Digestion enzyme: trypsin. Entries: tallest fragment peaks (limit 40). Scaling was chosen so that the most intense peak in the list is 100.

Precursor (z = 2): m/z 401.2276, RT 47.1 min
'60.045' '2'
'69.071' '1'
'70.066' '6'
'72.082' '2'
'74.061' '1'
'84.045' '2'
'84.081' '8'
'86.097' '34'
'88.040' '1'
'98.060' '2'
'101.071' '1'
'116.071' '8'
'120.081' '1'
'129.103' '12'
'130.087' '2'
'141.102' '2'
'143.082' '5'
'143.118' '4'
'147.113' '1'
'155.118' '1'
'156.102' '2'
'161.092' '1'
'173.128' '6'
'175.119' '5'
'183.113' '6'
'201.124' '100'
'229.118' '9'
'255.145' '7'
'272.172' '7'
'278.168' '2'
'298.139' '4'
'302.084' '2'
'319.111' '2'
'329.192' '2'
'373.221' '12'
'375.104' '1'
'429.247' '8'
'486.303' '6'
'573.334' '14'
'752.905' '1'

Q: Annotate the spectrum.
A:
- 175.119: y1 +R
- 272.172: y2 +P
- 373.221: y3 +T
- 486.303: y4 +L
- 573.334: y5 +S
- 229.118: b2 +DL
- 255.145: y2-NH3
- 278.168: y5-H2O++
- 298.139: b3-H2O
- 88.040: a1
- 201.124: a2
- 60.045: immonium S
- 70.066: immonium P
- 74.061: immonium T
- 86.097: immonium L/I

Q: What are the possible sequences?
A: {"DLSLTPR": "99%"}

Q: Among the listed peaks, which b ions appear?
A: b2.

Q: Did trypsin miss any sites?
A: No.

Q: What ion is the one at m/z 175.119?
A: Ion: y1. m/z: 175.119. Corresponds to the last residue (R), charge 1+.

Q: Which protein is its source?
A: D-lactate dehydrogenase (cytochrome) (EGM89_05095, A0AB74KMJ8, Helicobacter pylori), residues 562 to 568; the same sequence is also encoded elsewhere (other genes: 37).